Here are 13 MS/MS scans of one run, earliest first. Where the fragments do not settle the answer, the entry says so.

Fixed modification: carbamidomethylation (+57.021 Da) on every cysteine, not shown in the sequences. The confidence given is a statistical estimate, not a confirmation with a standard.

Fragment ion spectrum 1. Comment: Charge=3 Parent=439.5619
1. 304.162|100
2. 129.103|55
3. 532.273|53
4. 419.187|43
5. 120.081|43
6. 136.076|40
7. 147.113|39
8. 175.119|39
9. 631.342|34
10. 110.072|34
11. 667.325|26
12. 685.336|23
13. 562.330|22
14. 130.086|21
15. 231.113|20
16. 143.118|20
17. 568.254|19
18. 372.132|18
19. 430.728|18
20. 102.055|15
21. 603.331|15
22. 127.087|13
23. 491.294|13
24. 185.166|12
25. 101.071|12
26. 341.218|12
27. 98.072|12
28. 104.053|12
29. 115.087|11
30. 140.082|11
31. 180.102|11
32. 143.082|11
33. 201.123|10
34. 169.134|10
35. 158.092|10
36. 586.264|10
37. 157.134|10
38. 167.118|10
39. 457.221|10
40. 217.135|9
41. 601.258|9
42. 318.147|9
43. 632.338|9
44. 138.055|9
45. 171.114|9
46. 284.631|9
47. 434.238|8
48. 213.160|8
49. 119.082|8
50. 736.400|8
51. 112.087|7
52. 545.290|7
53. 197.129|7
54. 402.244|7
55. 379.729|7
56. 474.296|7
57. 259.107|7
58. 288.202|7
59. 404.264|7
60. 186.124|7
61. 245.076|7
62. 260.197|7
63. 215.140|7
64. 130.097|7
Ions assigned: y1 at 175.119, y2 at 304.162, y3 at 419.187, y4 at 532.273, y5 at 631.342, b3 at 372.132, b5 at 586.264, b6 at 685.336, y1-NH3 at 158.092, b5-H2O at 568.254, b5-H2O²⁺ at 284.631, b6-H2O at 667.325, E immonium at 102.055, M immonium at 104.053, H immonium at 110.072, R-NH3 immonium at 112.087
Candidates, best first:
- M(ox)SHITVVLDER with an M+1 precursor - likely
- MSH(ox)ITVVLDER with an M+1 precursor - unlikely
The doubt is over which residue is modified.

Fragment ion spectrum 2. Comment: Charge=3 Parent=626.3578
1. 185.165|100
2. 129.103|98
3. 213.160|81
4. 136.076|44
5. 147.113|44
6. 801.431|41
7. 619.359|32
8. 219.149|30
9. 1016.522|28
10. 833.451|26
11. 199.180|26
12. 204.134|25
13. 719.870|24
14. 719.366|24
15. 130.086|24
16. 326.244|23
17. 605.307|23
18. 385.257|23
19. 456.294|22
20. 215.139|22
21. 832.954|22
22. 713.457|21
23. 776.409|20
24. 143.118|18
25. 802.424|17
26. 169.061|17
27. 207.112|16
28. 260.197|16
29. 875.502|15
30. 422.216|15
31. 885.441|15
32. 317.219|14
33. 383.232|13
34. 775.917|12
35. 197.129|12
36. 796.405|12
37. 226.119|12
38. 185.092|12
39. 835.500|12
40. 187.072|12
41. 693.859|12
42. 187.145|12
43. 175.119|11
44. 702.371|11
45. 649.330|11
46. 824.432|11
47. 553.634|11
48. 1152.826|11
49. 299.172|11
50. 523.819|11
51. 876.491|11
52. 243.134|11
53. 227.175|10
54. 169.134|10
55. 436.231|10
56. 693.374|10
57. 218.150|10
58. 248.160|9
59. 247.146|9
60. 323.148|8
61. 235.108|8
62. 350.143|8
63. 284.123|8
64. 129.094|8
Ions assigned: y1 at 147.113, y2 at 204.134, y3 at 317.219, y5 at 605.307, y7 at 801.431, y9 at 1016.522, y14²⁺ at 719.366, y15²⁺ at 775.917, b2 at 213.160, b3 at 326.244, y1-H2O at 129.103, y1-NH3 at 130.086, a2 at 185.165, int. QIG at 299.172, int. GAGH at 323.148, y14²⁺ iso1 at 719.870
Candidates, best first:
- LVILGAGHVSQPVCQIGK with an M+1 precursor - confident
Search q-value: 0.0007

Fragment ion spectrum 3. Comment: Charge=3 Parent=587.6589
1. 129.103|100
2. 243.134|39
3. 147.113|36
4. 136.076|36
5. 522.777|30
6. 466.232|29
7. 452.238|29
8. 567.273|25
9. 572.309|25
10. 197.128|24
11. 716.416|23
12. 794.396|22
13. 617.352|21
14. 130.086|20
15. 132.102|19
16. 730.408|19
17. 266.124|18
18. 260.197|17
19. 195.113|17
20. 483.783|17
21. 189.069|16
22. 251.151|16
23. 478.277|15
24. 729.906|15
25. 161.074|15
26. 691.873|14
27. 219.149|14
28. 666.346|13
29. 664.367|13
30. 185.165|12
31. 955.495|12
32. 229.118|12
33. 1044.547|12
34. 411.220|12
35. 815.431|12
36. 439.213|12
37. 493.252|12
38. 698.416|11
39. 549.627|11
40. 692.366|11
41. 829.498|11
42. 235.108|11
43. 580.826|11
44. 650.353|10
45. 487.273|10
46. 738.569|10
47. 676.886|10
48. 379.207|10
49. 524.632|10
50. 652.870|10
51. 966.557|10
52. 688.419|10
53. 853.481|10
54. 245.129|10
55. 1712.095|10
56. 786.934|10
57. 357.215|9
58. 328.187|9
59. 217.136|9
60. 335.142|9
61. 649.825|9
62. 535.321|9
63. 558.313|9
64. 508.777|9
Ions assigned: y1 at 132.102, y5 at 617.352, y6 at 716.416, y7 at 829.498, y8 at 966.557, y8²⁺ at 483.783, y12²⁺ at 729.906, y13³⁺ at 524.632, b2 at 189.069, b4 at 439.213, b5 at 567.273, b6 at 666.346, b7 at 794.396, b8²⁺ at 466.232, b9 at 1044.547, b9²⁺ at 522.777, b10²⁺ at 572.309, y2-H2O at 243.134, y6-H2O at 698.416, y11-NH3²⁺ at 652.870, b12-H2O²⁺ at 676.886, a2 at 161.074, a4 at 411.220, int. KVE at 357.215, int. IHQ at 379.207, int. IHQV at 478.277, int. HQVQ at 493.252, y12²⁺ iso1 at 730.408
Candidates, best first:
- GMIHQVQHLVKVEEI with an M+1 precursor - confident
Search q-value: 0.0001

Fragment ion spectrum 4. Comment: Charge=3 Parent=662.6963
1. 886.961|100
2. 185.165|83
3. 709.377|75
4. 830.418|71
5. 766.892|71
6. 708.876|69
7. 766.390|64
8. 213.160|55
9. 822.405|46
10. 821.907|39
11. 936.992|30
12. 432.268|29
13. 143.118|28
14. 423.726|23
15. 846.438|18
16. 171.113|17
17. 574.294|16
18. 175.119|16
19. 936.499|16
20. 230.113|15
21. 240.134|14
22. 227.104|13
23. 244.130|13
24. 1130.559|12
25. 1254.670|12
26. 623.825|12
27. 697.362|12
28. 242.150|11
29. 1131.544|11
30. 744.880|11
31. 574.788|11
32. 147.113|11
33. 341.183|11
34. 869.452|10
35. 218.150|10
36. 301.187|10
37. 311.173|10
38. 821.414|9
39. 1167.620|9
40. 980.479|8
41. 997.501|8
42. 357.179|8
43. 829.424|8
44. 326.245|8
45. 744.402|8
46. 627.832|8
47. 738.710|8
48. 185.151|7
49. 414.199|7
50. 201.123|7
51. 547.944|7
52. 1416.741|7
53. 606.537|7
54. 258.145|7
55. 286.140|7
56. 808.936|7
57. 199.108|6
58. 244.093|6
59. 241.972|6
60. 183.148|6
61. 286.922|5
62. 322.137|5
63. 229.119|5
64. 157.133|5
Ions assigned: y1 at 175.119, y3 at 432.268, y7 at 846.438, y7²⁺ at 423.726, y10²⁺ at 574.294, y11²⁺ at 623.825, y13 at 1416.741, y13²⁺ at 708.876, y14²⁺ at 766.390, y15²⁺ at 830.418, y16²⁺ at 886.961, y17²⁺ at 936.499, b2 at 213.160, b3 at 326.245, y7-NH3 at 829.424, y15-H2O²⁺ at 821.414, y15-NH3²⁺ at 821.907, a2 at 185.165, int. GL-CO at 143.118, int. GL at 171.113, int. ID-CO at 201.123, int. ID at 229.119, int. IQ at 242.150, int. QD at 244.093, int. DGL at 286.140, int. IQD at 357.179, int. IQDG at 414.199, y13²⁺ iso1 at 709.377, y14²⁺ iso1 at 766.892, y15-NH3²⁺ iso1 at 822.405
Candidates, best first:
- IVIQDGLVSVDGEIDTRR with an M+1 precursor - confident
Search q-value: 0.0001

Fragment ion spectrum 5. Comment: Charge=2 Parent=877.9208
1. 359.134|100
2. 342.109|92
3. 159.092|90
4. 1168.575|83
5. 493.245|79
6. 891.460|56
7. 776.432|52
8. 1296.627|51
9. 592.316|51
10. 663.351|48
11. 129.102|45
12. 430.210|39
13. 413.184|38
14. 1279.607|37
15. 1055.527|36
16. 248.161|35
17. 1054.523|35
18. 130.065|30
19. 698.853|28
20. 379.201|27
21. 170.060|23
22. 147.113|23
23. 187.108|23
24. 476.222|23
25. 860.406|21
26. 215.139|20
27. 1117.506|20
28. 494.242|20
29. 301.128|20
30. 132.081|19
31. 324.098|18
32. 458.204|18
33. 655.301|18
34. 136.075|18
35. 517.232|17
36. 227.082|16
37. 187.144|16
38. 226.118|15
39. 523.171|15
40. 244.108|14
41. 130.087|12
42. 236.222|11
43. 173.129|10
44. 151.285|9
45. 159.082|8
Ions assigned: y1 at 147.113, y2 at 248.161, y3 at 379.201, y4 at 493.245, y5 at 592.316, y6 at 663.351, y7 at 776.432, y8 at 891.460, y9 at 1054.523, y10 at 1168.575, y11 at 1296.627, b2 at 244.108, b3 at 359.134, b4 at 458.204, y1-H2O at 129.102, y1-NH3 at 130.087, y4-NH3 at 476.222, y11-NH3 at 1279.607, a4 at 430.210, Y immonium at 136.075, W immonium at 159.092, y9 iso1 at 1055.527
Candidates, best first:
- WGDVQNYDLAVNMTK with an M+1 precursor - confident
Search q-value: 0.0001

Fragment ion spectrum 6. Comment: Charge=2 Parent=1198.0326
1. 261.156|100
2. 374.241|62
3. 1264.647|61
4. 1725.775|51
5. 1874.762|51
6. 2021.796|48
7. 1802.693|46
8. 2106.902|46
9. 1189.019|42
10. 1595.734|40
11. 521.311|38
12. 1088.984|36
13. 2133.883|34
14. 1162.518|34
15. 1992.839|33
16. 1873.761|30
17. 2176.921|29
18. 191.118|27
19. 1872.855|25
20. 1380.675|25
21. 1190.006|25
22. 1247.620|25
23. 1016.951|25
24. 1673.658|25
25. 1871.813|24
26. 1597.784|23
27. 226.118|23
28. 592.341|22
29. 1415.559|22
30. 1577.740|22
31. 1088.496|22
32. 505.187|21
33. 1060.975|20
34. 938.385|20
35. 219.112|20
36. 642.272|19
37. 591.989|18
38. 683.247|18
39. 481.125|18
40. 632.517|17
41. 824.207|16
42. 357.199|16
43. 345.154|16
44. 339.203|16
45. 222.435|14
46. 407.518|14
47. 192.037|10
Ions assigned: y2 at 261.156, y3 at 374.241, y4 at 521.311, y5 at 592.341, y11 at 1264.647, y14 at 1595.734, y19²⁺ at 1088.496, b2 at 219.112, b15 at 1673.658, b16 at 1802.693, b17 at 1873.761, b19 at 2133.883, y11-NH3 at 1247.620, y14-H2O at 1577.740, b4-H2O at 345.154, b5-H2O at 505.187, a2 at 191.118, precursor-NH3²⁺ at 1189.019, b17 iso1 at 1874.762
Candidates, best first:
- AFGSCFESEDQRAGMEAFLNK with an M+1 precursor - probable
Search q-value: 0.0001

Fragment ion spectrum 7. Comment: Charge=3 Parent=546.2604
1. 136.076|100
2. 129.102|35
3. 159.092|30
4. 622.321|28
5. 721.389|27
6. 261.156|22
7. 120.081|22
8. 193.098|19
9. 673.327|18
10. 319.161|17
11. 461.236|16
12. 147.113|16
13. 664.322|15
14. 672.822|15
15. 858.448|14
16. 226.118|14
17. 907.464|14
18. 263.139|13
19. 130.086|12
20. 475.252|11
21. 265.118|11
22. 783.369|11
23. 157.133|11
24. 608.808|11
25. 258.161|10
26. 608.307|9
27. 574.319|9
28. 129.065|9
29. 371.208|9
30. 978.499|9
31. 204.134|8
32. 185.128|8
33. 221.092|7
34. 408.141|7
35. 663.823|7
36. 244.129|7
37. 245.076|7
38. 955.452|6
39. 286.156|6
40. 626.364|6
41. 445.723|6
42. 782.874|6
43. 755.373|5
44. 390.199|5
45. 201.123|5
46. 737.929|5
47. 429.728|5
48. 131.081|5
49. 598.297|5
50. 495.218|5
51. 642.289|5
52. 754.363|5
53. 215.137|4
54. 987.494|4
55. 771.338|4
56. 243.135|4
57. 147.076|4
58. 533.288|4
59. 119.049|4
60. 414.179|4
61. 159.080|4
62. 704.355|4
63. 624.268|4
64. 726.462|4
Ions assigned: y1 at 147.113, y2 at 261.156, y2²⁺ at 131.081, y3 at 390.199, y4 at 461.236, y5 at 574.319, y6 at 721.389, y7 at 858.448, y7²⁺ at 429.728, y8 at 987.494, y10²⁺ at 608.307, y11²⁺ at 672.822, y12²⁺ at 754.363, y13²⁺ at 782.874, b2 at 129.065, y1-H2O at 129.102, y1-NH3 at 130.086, y2-NH3 at 244.129, y6-NH3 at 704.355, y11-H2O²⁺ at 663.823, y11-NH3²⁺ at 664.322, int. IA-CO at 157.133, int. IA at 185.128, int. GY-CO at 193.098, int. LE-CO at 215.137, int. GY at 221.092, int. LE at 243.135, int. ED at 245.076, int. YED at 408.141, int. EHF at 414.179, int. DLEH at 495.218, F immonium at 120.081, Y immonium at 136.076, y10²⁺ iso1 at 608.808, y11²⁺ iso1 at 673.327, y13²⁺ iso1 at 783.369
Candidates, best first:
- AGYEDLEHFIAENK with an M+1 precursor - confident
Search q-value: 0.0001

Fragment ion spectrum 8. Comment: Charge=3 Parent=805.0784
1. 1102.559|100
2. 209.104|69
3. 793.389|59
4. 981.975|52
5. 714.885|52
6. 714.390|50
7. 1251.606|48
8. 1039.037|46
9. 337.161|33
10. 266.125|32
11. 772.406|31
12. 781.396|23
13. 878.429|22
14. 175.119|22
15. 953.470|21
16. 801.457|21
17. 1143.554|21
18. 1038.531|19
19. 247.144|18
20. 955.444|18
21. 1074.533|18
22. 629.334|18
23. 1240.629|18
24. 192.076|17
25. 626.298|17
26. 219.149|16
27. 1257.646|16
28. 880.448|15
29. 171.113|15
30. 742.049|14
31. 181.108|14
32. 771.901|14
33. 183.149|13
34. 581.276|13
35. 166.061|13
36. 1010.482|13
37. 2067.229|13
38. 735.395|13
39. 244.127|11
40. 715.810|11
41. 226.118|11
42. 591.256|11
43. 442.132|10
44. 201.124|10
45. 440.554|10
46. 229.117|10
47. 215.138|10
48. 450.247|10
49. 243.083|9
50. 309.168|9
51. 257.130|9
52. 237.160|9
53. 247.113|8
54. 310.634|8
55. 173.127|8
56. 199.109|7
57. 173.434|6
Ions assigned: y1 at 175.119, y6 at 801.457, y10 at 1257.646, y10²⁺ at 629.334, y12²⁺ at 714.390, y13²⁺ at 771.901, y16²⁺ at 953.470, y17²⁺ at 981.975, y18²⁺ at 1038.531, y20²⁺ at 1102.559, b2 at 209.104, b3 at 266.125, b4 at 337.161, b5 at 450.247, y10-NH3 at 1240.629, a2 at 181.108, a4 at 309.168, int. LG at 171.113, y12²⁺ iso1 at 714.885, y13²⁺ iso1 at 772.406, y18²⁺ iso1 at 1039.037
Candidates, best first:
- AHGALGFTDDGLPLMDEEIVRR with an M+1 precursor - probable
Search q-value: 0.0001

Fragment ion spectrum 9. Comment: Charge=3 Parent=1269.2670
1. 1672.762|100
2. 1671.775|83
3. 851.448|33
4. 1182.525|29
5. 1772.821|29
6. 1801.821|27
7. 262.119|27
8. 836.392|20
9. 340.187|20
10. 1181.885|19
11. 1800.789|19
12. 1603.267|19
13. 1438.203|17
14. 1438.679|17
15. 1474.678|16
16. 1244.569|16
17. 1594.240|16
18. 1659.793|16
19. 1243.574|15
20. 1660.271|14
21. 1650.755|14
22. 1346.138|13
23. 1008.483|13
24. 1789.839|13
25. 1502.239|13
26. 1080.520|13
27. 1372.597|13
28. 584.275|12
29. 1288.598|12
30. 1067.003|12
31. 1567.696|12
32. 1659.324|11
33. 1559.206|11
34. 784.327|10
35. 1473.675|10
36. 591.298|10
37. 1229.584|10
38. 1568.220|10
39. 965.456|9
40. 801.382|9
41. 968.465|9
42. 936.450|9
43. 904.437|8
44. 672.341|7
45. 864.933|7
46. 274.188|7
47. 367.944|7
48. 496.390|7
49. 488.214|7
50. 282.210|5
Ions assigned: y2 at 274.188, y5 at 591.298, y7 at 851.448, y9 at 1080.520, y10 at 1243.574, y11 at 1372.597, y14 at 1671.775, y14²⁺ at 836.392, y15 at 1800.789, y17²⁺ at 1008.483, b2 at 262.119, b4 at 488.214, b6 at 672.341, b7 at 801.382, b11 at 1229.584, b13 at 1473.675, b19²⁺ at 1067.003, b29²⁺ at 1672.762, b5-NH3 at 584.275, int. PEL at 340.187, y10 iso1 at 1244.569, b13 iso1 at 1474.678
Candidates, best first:
- FNPELAEEGKNPFSLDSKEPTTEYNDFIMGEVR with an M+2 precursor - confident
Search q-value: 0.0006

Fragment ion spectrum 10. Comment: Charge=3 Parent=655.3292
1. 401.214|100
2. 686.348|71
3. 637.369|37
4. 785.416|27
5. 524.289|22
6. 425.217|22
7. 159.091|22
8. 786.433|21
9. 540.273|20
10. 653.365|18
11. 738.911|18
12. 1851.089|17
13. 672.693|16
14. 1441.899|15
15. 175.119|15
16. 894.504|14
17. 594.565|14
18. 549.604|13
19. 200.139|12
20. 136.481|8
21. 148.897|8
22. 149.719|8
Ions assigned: y1 at 175.119, y3 at 401.214, y6 at 686.348, y7 at 785.416, W immonium at 159.091
Candidates, best first:
- WSWEFLTEVVGLDPER with an M+1 precursor - probable
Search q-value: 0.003

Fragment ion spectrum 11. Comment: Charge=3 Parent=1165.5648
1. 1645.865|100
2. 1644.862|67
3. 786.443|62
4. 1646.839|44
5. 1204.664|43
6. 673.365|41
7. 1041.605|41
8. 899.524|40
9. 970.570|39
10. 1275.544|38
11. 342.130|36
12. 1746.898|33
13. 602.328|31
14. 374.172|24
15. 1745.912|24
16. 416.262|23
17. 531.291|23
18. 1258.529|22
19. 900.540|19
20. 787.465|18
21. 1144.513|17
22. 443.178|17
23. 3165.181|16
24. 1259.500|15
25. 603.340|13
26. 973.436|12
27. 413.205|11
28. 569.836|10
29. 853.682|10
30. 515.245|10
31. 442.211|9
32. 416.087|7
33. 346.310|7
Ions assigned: y4 at 416.262, y5 at 531.291, y6 at 602.328, y7 at 673.365, y8 at 786.443, y9 at 899.524, y10 at 970.570, y11 at 1041.605, y12 at 1204.664, y16 at 1644.862, y17 at 1745.912, b9 at 973.436, b11 at 1144.513, b12 at 1275.544, b12-NH3 at 1258.529, int. PED at 342.130, int. PFE at 374.172, int. TPED at 443.178, y16 iso1 at 1645.865
Candidates, best first:
- LACSPDDTLGNMPFEVTPEDVYAAIIAADALGR with an M+2 precursor - probable
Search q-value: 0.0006

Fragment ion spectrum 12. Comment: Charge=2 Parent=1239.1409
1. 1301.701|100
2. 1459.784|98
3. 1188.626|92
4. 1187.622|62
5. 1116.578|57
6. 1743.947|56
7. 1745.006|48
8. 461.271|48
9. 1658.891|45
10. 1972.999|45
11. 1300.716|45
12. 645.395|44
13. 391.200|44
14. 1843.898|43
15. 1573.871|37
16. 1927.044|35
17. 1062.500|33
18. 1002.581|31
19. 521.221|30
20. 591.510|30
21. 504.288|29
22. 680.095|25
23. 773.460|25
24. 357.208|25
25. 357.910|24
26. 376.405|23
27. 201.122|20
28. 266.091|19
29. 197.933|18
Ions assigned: y4 at 461.271, y6 at 645.395, y7 at 773.460, y10 at 1116.578, y11 at 1187.622, y12 at 1300.716, b4 at 391.200, b5 at 504.288, y3-NH3 at 357.208, y11 iso1 at 1188.626
Candidates, best first:
- FSVGIENAEDIIADLDQALSQVK with an M+2 precursor - probable
- FSVGIEN(deam)AEDIIADLDQALSQVK with an M+1 precursor - unlikely
The 1 Da shift has two readings: isotope or deamidation.
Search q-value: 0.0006

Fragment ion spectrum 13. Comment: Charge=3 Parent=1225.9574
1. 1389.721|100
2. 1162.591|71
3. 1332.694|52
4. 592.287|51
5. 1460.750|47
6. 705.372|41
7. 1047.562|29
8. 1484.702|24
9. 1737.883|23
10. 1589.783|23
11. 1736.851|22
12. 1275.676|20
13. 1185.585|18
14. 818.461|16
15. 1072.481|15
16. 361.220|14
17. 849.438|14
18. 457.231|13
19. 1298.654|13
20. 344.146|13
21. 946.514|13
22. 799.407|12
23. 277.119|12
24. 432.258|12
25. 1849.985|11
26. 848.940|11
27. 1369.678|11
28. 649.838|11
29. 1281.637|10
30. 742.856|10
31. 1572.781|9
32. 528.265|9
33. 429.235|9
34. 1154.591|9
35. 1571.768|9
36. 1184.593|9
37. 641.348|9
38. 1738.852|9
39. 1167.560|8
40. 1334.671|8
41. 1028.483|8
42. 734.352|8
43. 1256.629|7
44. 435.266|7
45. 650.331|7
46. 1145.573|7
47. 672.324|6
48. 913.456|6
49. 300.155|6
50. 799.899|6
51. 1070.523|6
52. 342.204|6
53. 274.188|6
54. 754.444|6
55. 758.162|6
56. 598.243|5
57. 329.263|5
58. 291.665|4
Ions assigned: y2 at 274.188, y3 at 361.220, y4 at 432.258, y5 at 592.287, y6 at 705.372, y7 at 818.461, y8 at 946.514, y9 at 1047.562, y10 at 1162.591, y11 at 1275.676, y12 at 1332.694, y13 at 1389.721, y14 at 1460.750, y15 at 1589.783, y16 at 1736.851, b3 at 344.146, b4 at 457.231, b6 at 672.324, b10 at 1072.481, b12 at 1298.654, b13 at 1369.678, b14 at 1484.702, y10-NH3 at 1145.573, y15-H2O at 1571.768, y15-NH3 at 1572.781, b11-H2O at 1167.560, b12-NH3 at 1281.637, a4 at 429.235, int. FE at 277.119, int. IAD at 300.155, int. LDL at 342.204
Candidates, best first:
- LDDISQN(deam)GLDLIADIVEIFEAGGIDTQIICASVR with an M+1 precursor - probable

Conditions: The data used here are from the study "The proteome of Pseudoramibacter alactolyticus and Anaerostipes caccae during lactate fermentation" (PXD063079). Species listed for the study: Anaerostipes caccae and Pseudoramibacter alactolyticus. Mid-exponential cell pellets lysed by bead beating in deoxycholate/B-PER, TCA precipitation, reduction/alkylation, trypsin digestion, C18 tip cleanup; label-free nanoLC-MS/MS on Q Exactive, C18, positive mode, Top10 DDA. The sample: material: cells; time: mid-exponential phase. Cleaved with trypsin. MS instrument: Q Exactive | fragmentation: HCD.